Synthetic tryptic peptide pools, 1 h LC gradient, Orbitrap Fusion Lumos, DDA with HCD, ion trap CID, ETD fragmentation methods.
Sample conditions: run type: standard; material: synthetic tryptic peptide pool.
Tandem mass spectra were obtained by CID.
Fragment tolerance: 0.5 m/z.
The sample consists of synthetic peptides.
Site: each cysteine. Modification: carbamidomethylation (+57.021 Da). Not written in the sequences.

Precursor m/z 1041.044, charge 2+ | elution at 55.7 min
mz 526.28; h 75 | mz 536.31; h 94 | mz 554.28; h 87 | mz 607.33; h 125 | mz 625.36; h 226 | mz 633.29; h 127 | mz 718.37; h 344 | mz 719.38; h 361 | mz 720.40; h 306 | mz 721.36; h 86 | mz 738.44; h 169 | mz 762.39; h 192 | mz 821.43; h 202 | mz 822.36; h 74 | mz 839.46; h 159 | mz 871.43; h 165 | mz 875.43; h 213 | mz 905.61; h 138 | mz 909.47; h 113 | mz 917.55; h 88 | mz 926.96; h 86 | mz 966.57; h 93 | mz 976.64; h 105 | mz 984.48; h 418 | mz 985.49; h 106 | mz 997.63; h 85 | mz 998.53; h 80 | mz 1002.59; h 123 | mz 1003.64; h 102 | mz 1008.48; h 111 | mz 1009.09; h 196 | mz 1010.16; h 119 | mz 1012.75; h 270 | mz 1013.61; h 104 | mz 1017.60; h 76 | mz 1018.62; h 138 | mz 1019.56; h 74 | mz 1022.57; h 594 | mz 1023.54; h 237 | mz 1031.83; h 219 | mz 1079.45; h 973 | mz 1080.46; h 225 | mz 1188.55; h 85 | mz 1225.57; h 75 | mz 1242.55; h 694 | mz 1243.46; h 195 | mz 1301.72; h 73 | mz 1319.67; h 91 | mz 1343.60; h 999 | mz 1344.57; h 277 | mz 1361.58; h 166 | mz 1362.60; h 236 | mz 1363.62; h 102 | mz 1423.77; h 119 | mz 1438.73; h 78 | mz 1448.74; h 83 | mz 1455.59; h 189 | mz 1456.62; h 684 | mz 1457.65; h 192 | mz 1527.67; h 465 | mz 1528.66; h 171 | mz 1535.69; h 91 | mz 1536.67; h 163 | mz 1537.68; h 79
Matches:
1. PLETLALTYGFLEEEDLK [confident]
Theoretical neutral mass: 2080.0616 Da
Bonds covered: 10 of 17
Precursor neutral mass: 2080.073 Da
Cleavage: one end was not made by the enzyme
Stretches of unproven order: P1-E3, T4-L5, E14-K18
Fragment ions: 526.28: a5, 536.31: b5-H2O, 554.28: b5, 607.33: b6-H2O, 625.36: b6, 633.29: y5, 738.44: b7, 762.39: y6, 821.43: b8-H2O, 822.36: b8-H2O 13C, 839.46: b8, 871.43: y15^2+, 875.43: y7, 984.48: b9-H2O, 985.49: b9-H2O 13C, 1002.59: b9, 1022.57: y8, 1023.54: y8 13C, 1079.45: y9, 1080.46: y9 13C, 1188.55: b11-H2O, 1225.57: y10-NH3, 1242.55: y10, 1243.46: y10 13C, 1301.72: b12-H2O, 1319.67: b12, 1343.60: y11, 1344.57: y11 13C, 1438.73: y12-H2O, 1448.74: b13, 1456.62: y12, 1457.65: y12 13C, 1527.67: y13, 1528.66: y13 13C